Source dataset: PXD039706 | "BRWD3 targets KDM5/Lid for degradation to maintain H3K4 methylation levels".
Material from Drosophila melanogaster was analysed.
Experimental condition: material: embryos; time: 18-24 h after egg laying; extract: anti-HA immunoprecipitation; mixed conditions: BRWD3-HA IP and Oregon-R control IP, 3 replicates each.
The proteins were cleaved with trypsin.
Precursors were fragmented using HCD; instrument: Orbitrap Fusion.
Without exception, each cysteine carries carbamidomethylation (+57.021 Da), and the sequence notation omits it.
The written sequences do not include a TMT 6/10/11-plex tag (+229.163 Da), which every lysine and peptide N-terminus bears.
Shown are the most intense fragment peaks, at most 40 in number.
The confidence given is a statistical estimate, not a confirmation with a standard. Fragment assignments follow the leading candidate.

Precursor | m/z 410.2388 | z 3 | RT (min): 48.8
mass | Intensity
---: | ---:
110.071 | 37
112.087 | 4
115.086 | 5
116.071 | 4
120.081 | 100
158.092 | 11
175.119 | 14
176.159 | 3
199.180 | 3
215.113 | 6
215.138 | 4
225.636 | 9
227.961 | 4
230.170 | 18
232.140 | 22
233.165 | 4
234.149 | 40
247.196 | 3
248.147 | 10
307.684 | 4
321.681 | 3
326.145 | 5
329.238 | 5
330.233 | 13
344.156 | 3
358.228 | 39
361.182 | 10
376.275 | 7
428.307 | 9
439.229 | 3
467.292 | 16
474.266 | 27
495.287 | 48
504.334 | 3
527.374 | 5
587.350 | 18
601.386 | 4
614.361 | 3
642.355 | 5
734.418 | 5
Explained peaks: immonium H = 110.071; immonium R-17 = 112.087; immonium F = 120.081; y1-17 = 158.092; y1 = 175.119; y2-17 = 215.113; cleaved tag = 230.170; y2 = 232.140; b2(2+) = 248.147; b3(2+) = 321.681; a1 = 330.233; y3-17 = 344.156; b1 = 358.228; y3 = 361.182; a2 = 467.292; y4 = 474.266; b2 = 495.287; y5 = 587.350; a3 = 614.361; b3 = 642.355; y6 = 734.418
Proposed peptides:
1. QHFILEGR	85%
2. QHFLLEGR	15%
These differ only by I and L, which have the same mass.
Modifications: only the fixed ones
Formula: C53[13C]4H90N15[15N]O14
Theoretical neutral mass: 1227.6927 Da
Error: +1.5 ppm
Precursor neutral mass: 1227.695 Da